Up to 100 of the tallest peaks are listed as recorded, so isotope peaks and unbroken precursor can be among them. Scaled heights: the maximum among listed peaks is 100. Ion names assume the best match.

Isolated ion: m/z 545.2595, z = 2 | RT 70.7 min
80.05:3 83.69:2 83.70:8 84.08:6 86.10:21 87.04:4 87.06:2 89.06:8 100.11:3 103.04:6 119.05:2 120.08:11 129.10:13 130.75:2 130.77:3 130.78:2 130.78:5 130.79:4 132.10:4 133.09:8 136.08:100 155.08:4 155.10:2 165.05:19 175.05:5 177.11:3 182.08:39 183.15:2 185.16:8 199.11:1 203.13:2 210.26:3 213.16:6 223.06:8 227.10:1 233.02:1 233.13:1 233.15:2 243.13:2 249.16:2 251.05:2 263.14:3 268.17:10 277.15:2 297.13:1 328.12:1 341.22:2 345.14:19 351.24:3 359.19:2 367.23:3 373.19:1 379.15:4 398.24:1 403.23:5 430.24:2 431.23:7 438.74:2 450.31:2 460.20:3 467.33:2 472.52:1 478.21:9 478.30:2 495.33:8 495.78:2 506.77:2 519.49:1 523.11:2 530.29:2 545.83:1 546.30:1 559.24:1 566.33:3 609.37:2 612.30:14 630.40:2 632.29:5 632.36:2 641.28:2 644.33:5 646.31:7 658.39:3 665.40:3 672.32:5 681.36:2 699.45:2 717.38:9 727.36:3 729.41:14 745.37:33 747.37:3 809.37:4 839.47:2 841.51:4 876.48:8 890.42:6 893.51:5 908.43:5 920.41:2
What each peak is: y1 182.08, y2 345.14, b3 359.19, b6 646.31, b7 745.37, b7²⁺ 373.19, b8 908.43, b7-H2O 727.36, b8-H2O 890.42, a7 717.38, immonium K-NH3 84.08, immonium Y 136.08
Candidate sequences:
  KTEDTAVYY 95%
Calculated mass: 1088.5026 Da
Mass error: +1.7 ppm
Bond coverage: 4 of 8
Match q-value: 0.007
Precursor neutral mass: 1088.504 Da

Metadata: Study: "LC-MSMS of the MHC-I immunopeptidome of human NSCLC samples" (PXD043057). The sample was sourced from Homo sapiens. Recorded for this sample: material: lung tumor tissue; clinical group: non-small cell lung carcinoma; extract: MHC class I immunoprecipitation (W6/32), eluted peptides. The peptides were measured without protease digestion. These spectra were measured on orbitrap.